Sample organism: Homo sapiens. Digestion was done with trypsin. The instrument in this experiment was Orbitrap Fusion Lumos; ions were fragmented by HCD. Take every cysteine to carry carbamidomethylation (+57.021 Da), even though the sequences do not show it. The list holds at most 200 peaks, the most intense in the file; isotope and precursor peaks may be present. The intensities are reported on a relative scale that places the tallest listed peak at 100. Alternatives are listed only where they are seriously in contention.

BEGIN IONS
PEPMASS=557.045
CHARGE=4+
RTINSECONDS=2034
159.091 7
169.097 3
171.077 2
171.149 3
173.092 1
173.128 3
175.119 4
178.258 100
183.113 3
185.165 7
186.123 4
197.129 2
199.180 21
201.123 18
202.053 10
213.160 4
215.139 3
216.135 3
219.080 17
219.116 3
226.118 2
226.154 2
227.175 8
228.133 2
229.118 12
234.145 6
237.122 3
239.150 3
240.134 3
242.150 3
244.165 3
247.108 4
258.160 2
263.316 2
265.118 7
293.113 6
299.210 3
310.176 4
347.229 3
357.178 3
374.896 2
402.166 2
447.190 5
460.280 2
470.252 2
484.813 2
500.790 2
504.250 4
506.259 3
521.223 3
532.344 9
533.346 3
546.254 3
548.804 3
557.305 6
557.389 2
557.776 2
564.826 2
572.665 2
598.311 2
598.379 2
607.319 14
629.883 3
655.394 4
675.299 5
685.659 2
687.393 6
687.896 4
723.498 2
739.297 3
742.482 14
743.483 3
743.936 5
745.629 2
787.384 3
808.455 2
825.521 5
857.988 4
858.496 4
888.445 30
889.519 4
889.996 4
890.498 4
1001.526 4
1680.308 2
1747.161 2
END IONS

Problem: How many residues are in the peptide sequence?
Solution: 19 amino acid residues.

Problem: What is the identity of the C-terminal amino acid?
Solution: Residue: lysine (K).

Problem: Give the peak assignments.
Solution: y2+ at 234.145 | y3+ at 347.229 | y5+ at 532.344 | y7+ at 742.482 | y8+ at 889.519 | y11++ at 629.883 | y12++ at 687.393 | y13++ at 743.936 | y14++ at 808.455 | y15++ at 889.996 | b2+ at 219.080 | b4+ at 447.190 | b6+ at 739.297 | y2-H2O+ at 216.135 | y5-NH3++ at 258.160 | y8-CH4SO+ at 825.521 | y10-NH3++ at 564.826 | y12-CH4SO++ at 655.394 | y15-CH4SO++ at 857.988 | b5-CH4SO+ at 546.254 | b6-CH4SO+ at 675.299 | y5+ isotope at 533.346 | y12++ isotope at 687.896 | y7+ isotope at 743.483 | y15-CH4SO++ isotope at 858.496 | y15++ isotope at 890.498

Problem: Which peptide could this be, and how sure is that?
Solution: AM[Oxidation]VEYEIDLQKM[Oxidation]PLGKLSK [high, 99%]

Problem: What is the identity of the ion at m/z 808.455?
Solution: The peak at m/z 808.455 belongs to y14++, i.e. the last 14 residues (EIDLQKMPLGKLSK), charge 2+.

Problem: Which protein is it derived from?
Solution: Poly [ADP-ribose] polymerase 1 (PARP1, P09874), residues 685 to 703.

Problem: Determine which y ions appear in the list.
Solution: y2, y3, y5, y7, y8, y11, y12, y13, y14 and y15.

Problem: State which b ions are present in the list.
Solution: b2, b4 and b6.